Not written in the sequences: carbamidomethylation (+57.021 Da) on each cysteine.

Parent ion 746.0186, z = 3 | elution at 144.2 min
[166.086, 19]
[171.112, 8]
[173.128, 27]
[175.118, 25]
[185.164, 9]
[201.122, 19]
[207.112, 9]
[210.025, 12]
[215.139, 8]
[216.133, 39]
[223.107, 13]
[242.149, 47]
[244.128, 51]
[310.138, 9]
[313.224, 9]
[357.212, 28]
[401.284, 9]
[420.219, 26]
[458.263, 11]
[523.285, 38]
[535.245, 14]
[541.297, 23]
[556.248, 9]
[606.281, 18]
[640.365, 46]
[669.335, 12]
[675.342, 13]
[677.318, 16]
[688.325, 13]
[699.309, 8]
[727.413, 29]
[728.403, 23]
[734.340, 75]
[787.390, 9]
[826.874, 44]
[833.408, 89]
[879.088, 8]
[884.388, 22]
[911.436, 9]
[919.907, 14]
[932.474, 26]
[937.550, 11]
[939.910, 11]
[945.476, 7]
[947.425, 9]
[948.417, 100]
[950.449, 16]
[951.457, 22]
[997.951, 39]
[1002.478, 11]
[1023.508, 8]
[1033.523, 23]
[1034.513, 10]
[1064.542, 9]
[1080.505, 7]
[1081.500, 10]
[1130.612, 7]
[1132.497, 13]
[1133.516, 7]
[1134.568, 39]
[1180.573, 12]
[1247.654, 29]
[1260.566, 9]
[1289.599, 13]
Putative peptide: AGIVGADGPTHQGQYDISYMR [0.99]
PTMs: none
Calculated monoisotopic mass: 2235.0379 Da
Cleavages seen: 12 of 20
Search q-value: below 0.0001
Marked peaks: 175.118 = y1 +R, 556.248 = y4 +SYM, 669.335 = y5 +I, 947.425 = y7 +YD, 1132.497 = y9 +GQ, 1260.566 = y10 +Q, 699.309 = y11²⁺ +H, 826.874 = y14²⁺ +GPT, 884.388 = y15²⁺ +D, 919.907 = y16²⁺ +A, 948.417 = y17²⁺ +G, 997.951 = y18²⁺ +V, 242.149 = b3 +AGI, 939.910 = y17-NH3²⁺

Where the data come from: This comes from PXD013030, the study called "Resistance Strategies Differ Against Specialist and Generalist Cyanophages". Recorded for this sample: organism: Synechococcus; treatment: cyanophage infection. The protein sample was treated with trypsin for digestion. Instrument = Q Exactive; fragmentation = HCD.